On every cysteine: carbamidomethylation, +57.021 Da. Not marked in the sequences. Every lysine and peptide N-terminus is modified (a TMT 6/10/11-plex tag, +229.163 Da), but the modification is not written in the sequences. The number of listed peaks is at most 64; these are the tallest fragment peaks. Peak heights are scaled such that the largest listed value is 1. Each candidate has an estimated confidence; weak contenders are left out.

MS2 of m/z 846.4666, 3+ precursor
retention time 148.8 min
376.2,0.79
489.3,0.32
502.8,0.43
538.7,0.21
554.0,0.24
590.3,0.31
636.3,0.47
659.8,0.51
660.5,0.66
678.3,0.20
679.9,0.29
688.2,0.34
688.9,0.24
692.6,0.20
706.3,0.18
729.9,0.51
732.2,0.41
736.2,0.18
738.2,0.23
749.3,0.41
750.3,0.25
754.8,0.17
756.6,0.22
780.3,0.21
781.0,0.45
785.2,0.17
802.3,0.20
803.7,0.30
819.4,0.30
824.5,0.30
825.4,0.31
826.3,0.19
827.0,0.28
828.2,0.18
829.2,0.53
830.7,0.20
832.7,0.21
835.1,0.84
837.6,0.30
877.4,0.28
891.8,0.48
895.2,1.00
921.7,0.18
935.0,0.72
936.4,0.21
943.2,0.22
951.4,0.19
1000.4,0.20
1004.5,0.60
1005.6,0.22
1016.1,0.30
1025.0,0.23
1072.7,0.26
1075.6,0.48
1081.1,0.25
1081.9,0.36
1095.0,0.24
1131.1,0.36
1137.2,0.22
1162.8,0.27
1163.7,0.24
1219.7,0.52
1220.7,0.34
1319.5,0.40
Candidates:
1. FVNPFGLASGPGTENAIM(ox)IK, 0.99
Mods: oxidation on M18; Theoretical neutral mass: 2536.3765 Da; Share of listed intensity explained: 40%; Cleavages seen: 11 of 19; From protein: dihydropyrimidine dehydrogenase (NADP(+)) (PAPYR_2780, A0ABQ8UP25); Location: 534-553; Measured neutral mass: 2536.378 Da; Order not fixed by the main ion series: V2-N3, P4-L7, P11-E14, N15-A16
Explained peaks: 895.2 = b_16++ | 376.2 = y_1 | 1004.5 = b_7 | 1219.7 = b_10 | 659.8 = y_10++ | 1075.6 = b_8 | 636.3 = y_3 | 749.3 = y_4 | 732.2 = y_12++ | 1081.9 = b_19++ | 688.2 = y_11++ | 1220.7 = b_10 isotope | 489.3 = y_2 | 590.3 = b_3 | 1016.1 = b_18-H2O++ | 1081.1 = y_19++ | 750.3 = y_4 isotope | 1025.0 = b_18++ | 1005.6 = b_7 isotope | 802.3 = b_14++ | 678.3 = b_12-H2O++ | 951.4 = b_17++

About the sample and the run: The biological source of the sample is Paratrimastix pyriformis. Sample details: material: cells; tmt channels: differential centrifugation subcellular fractions (LOPIT). Digest: trypsin. Instrument: Orbitrap Fusion; fragmentation: CID. Expect fragment mass errors of up to 0.5 m/z.